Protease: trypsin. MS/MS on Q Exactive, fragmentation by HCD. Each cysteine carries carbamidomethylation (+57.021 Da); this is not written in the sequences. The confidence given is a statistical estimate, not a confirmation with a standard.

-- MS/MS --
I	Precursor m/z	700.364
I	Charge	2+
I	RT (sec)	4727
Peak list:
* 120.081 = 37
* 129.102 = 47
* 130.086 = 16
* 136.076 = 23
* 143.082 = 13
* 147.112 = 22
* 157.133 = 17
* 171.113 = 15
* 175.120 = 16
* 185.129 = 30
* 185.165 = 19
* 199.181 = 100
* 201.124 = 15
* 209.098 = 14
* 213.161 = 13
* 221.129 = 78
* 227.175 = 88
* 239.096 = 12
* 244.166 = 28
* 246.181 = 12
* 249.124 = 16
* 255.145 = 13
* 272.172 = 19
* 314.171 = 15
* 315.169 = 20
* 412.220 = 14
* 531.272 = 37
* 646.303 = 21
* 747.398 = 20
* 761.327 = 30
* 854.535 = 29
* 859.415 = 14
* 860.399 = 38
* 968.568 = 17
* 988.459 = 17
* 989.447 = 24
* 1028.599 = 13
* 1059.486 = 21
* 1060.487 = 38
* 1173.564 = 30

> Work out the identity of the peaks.
- 157.133: internal-IA-CO
- 175.120: y1
- 185.129: internal-IA
- 199.181: a2
- 227.175: b2
- 255.145: y2-NH3
- 272.172: y2
- 314.171: internal-IAE
- 531.272: y4
- 646.303: y5
- 761.327: y6
- 860.399: y7
- 989.447: y8
- 1060.487: y9
- 1173.564: y10

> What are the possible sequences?
LIIAEVN(deam)DQMPR, probability 0.99

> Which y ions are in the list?
y1, y2, y4, y5, y6, y7, y8, y9 and y10.